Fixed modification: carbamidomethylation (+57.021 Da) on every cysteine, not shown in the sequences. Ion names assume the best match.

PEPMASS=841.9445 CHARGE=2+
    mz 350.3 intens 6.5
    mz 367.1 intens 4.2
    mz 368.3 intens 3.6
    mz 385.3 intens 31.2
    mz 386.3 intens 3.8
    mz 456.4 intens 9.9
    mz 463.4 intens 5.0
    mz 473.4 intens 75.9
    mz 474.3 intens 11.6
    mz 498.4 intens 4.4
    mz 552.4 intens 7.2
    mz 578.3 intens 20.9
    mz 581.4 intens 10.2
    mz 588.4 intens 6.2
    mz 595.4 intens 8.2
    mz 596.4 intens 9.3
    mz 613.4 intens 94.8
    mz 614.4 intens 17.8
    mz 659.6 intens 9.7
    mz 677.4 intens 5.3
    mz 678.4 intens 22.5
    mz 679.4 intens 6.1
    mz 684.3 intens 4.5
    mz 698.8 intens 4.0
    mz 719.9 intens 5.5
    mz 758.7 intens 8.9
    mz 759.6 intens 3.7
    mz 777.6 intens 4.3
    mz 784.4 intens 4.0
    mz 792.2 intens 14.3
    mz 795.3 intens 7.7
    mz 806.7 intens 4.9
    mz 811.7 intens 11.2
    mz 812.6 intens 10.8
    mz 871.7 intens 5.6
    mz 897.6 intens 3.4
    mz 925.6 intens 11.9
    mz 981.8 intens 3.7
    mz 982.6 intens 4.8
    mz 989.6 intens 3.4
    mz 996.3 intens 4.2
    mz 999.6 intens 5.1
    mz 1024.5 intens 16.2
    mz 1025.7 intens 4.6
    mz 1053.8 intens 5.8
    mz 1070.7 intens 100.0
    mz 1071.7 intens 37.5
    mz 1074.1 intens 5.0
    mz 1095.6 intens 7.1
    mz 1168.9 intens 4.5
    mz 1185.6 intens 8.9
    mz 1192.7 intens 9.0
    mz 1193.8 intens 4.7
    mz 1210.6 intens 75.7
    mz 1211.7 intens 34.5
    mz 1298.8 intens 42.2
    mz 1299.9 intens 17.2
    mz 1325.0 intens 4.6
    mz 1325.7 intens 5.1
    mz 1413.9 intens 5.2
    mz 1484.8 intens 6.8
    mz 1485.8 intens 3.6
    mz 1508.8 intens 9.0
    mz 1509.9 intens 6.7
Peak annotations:
y4: 473.4
y5: 588.4
y6: 659.6
y7: 758.7
y8: 871.7
y9: 999.6
y10: 1070.7
y11: 1185.6
y12: 1298.8
y13: 1413.9
y14: 1484.8
b3: 385.3
b4: 498.4
b5: 613.4
b6: 684.3
b8: 925.6
b8^2+: 463.4
b9: 1024.5
b10: 1095.6
b11: 1210.6
b14: 1508.8
y4-NH3: 456.4
y9-H2O: 981.8
y9-NH3: 982.6
b5-H2O: 595.4
b5-NH3: 596.4
b11-H2O: 1192.7
a8: 897.6
b3 iso1: 386.3
y4 iso1: 474.3
b5 iso1: 614.4
y7 iso1: 759.6
b9 iso1: 1025.7
y10 iso1: 1071.7
b11-H2O iso1: 1193.8
b11 iso1: 1211.7
y12 iso1: 1299.9
y14 iso1: 1485.8
b14 iso1: 1509.9
Top candidate: [+42.0106]-RADLDAQLVADNIAR (highly likely)
Modifications: acetylation on the N-terminus
Intensity explained: 80%
Bond coverage: 12 of 14
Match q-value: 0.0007
Protein's organism: Bacillus subtilis

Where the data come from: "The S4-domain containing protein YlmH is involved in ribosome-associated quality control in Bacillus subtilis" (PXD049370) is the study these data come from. Sample organism: Bacillus subtilis subsp. subtilis str. 168. Experimental condition: strain: 168; material: cells; medium: LB; extract: anti-FLAG affinity pull-down, in-gel tryptic digest. Cleaved with trypsin. Recorded on Q Exactive Plus. Fragments were measured at unit resolution, so match them within 0.5 m/z.